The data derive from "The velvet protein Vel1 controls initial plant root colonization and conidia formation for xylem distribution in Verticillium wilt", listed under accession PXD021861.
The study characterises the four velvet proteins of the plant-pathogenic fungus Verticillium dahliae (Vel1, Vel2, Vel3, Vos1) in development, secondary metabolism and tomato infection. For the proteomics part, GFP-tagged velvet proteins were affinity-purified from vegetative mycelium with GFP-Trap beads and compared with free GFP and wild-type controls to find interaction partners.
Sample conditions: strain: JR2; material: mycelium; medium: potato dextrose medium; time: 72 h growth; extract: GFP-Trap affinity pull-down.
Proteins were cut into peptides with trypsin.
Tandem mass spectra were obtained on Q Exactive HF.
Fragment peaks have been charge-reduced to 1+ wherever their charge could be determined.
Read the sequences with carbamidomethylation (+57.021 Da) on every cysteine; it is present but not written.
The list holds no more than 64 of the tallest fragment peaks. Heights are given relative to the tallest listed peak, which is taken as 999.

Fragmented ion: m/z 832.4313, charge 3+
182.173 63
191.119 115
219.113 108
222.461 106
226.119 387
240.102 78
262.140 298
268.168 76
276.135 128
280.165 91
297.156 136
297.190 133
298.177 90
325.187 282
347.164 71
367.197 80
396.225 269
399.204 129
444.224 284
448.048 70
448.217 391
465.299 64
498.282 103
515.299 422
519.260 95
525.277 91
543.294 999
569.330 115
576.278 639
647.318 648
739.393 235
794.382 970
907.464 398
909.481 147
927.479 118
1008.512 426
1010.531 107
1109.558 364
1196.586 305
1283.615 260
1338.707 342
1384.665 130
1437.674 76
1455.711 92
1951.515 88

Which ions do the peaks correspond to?
543.294: b6 | 794.382: y7 | 647.318: y6 | 576.278: y5 | 1008.512: y9 | 515.299: a6 | 907.464: y8 | 448.217: y3 | 226.119: internal AGP | 1109.558: y10 | 1196.586: y11 | 262.140: y2 | 444.224: b5 | 325.187: internal GPAV | 1283.615: y12 | 909.481: b10-H2O | 297.156: internal AGPA | 1384.665: y13 | 276.135: b3 | 927.479: b10 | 569.330: internal PVTSLA | 191.119: a2 | 219.113: b2 | 519.260: y4 | 1455.711: y14 | 525.277: b6-H2O | 280.165: internal PVT-H2O | 298.177: internal PVT | 1437.674: y14-H2O

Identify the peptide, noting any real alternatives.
{"FAGPAVPVTSLATSSTTLFAGAWDK": 0.99}

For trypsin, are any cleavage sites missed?
Missed sites: 0.

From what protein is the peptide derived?
WD repeat-containing protein (BJF96_g4129, A0AA45AMP7), residues 76 to 100.

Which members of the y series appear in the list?
y2, y3, y4, y5, y6, y7, y8, y9, y10, y11, y12, y13 and y14.

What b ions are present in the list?
b2, b3, b5, b6 and b10.